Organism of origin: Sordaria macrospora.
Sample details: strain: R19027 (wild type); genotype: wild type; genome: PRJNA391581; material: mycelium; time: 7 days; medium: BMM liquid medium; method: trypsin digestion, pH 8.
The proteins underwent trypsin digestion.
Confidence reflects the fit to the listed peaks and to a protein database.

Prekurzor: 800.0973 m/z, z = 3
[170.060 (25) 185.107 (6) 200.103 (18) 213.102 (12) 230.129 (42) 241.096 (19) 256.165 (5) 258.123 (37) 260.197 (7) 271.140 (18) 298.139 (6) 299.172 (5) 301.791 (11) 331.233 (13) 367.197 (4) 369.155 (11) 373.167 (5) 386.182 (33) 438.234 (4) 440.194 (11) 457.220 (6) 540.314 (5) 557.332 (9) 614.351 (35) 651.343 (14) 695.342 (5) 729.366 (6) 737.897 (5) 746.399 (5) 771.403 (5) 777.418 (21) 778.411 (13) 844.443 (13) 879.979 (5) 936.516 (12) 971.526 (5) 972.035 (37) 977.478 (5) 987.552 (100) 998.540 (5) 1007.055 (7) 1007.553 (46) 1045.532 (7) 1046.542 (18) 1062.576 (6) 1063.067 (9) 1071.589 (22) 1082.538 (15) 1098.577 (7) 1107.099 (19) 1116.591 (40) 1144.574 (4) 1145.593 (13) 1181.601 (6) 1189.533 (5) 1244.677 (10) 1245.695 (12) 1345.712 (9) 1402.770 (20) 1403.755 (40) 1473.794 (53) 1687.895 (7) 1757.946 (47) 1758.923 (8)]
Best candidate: WAQAALANVAGTKEPIYGPEAIK (confident, 99%)
Calculated monoisotopic mass: 2397.2692 Da
Precursor mass error: +0.3 ppm
Backbone bonds with an ion: 14 of 22
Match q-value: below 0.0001
From protein: Survival factor 1 (SMACR_01812, A0A8S9A091)
Position in protein: 4-26
Precursor neutral mass: 2397.270 Da
Stretches of unproven order: W1-A2, A5-L6, A7-V9, G11-T12, P15-I16, P19-E20, I22-K23
Peaks accounted for: 200.10 [int(AQ)], 230.13 [a2], 256.17 [int(AAL)], 258.12 [b2], 260.20 [y2], 271.14 [int(AQA)], 298.14 [int(PEA)], 299.17 [int(LAN)], 331.23 [y3], 369.16 [b3-NH3], 386.18 [b3], 440.19 [b4-NH3], 457.22 [b4], 557.33 [y5], 614.35 [y6], 777.42 [y7], 971.53 [y19 2+], 987.55 [y9], 998.54 [y20-NH3 2+], 1007.06 [y20 2+], 1062.58 [y21-NH3 2+], 1098.58 [y10-H2O], 1116.59 [y10], 1244.68 [y11], 1402.77 [y13], 1473.79 [y14], 1757.95 [y17]